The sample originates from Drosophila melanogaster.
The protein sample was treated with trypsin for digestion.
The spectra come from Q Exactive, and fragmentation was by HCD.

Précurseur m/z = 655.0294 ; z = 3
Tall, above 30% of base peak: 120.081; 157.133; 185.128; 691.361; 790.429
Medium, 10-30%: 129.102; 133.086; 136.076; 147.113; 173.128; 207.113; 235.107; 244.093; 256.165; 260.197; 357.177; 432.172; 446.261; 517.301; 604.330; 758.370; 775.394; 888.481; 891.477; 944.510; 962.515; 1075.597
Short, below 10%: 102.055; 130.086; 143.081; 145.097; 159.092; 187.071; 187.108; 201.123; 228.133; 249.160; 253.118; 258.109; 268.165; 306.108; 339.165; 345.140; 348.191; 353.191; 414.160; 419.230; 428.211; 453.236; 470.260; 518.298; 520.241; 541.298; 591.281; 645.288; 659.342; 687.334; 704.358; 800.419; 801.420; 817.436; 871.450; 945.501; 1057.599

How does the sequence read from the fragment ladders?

Charge 3+ and m/z 655.0294 put the neutral mass of the precursor at 1962.066 Da.

y ladder, starting at 19.018 for water plus a proton, read from the C-terminus:
y1 147.113: +128.095 = K
y2 260.197: +113.084 = L/I
y(n) 446.261: +186.064 = a gap that may be W, or A + D, or E + G (this step gives no order)
y(n) 517.301: +71.040 = A
y(n) 604.330: +87.029 = S
y(n) 691.361: +87.031 = S
y(n) 790.429: +99.068 = V
y(n) 891.477: +101.048 = T
y(n) 962.515: +71.038 = A
y(n) 1075.597: +113.082 = L/I
Delta (MH+ - last y): 887.48 = a stretch of undetermined residues

The b ions, taken from the N-terminus, build up from a proton (1.007):
b2 185.128: +184.121 = a gap that may be A + L/I (this step gives no order)
b3 256.165: +71.037 = A
b4 419.230: +163.065 = Y
b(n) 775.394: +356.164 = a stretch of undetermined residues
b(n) 888.481: +113.087 = L/I

What the steps support is [gap 184.121]AY[gap 356.164]LLATVSSA[gap 186.064]LK; they leave the rest open. L stands for leucine or isoleucine, which have the same mass.

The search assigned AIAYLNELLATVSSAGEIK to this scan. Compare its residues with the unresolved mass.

184.121 Da is AI, whose residues add up to 184.121.
356.164 Da is LNE, whose residues add up to 356.170.
186.064 Da is GE, whose residues add up to 186.064.
Peptide mass: 1962.067 Da (calculated).

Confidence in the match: 0.99
Ion assignments: 102.055: imm. E; 129.102: y1-H2O; 130.086: y1-NH3; 136.076: imm. Y; 147.113: y1; 157.133: a2; 173.128: TV-CO internal; 185.128: b2; 187.071: GE internal; 187.108: VS internal; 201.123: TV internal; 207.113: AY-CO internal; 228.133: LN internal; 235.107: AY internal; 244.093: NE internal; 256.165: b3; 258.109: AGE internal; 260.197: y2; 339.165: LNE-H2O internal; 345.140: SAGE internal; 348.191: IAY internal; 357.177: LNE internal; 419.230: b4; 446.261: y4; 470.260: LNEL internal; 517.301: y5; 520.241: YLNE internal; 604.330: y6; 691.361: y7; 758.370: b7-NH3; 775.394: b7; 790.429: y8; 871.450: b8-NH3; 888.481: b8; 891.477: y9; 944.510: y10-H2O; 962.515: y10; 1075.597: y11